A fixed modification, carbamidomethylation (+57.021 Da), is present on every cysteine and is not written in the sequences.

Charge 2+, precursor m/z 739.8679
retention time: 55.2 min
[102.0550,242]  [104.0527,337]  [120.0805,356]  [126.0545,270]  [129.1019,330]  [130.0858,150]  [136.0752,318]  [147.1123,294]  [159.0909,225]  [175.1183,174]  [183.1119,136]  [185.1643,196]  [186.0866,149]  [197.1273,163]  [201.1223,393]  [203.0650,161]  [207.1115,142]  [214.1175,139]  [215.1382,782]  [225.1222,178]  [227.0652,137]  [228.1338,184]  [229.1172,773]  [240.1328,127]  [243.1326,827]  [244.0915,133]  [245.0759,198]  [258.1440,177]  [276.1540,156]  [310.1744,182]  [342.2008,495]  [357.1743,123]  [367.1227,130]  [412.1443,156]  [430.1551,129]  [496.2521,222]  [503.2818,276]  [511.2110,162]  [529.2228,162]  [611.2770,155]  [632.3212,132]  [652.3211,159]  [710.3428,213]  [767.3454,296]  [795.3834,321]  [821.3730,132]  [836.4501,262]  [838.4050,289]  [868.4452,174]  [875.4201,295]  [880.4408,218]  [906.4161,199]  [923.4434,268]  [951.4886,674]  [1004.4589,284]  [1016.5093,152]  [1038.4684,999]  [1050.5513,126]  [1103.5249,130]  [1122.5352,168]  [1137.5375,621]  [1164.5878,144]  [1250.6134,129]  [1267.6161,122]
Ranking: {"LDIVDQYENLEK": "very strong"}
Mods: none
Molecular formula: C65H103N15O24
Calculated mass: 1477.7300 Da
Cleavages seen: 9 of 11
Observed mass: 1477.721 Da
Specificity: one end was not made by the enzyme
What each peak is: {"Imm-E": 102.0550, "y1-H2O": 129.1019, "y1-NH3": 130.0858, "Imm-Y": 136.0752, "y1": 147.1123, "a2": 201.1223, "b2": 229.1172, "y2-H2O": 258.1440, "y2": 276.1540, "b3": 342.2008, "internal ENL": 357.1743, "y4": 503.2818, "y5": 632.3212, "y6": 795.3834, "y7-NH3": 906.4161, "y7": 923.4434, "y8": 1038.4684, "y9": 1137.5375, "y10": 1250.6134}

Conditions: Sample from Actinia fragacea. The sample: extract: SDT buffer protein extract, trypsin digest. Peptides were generated by digestion with trypsin. MS2 spectra: HCD, acquired on Q Exactive HF.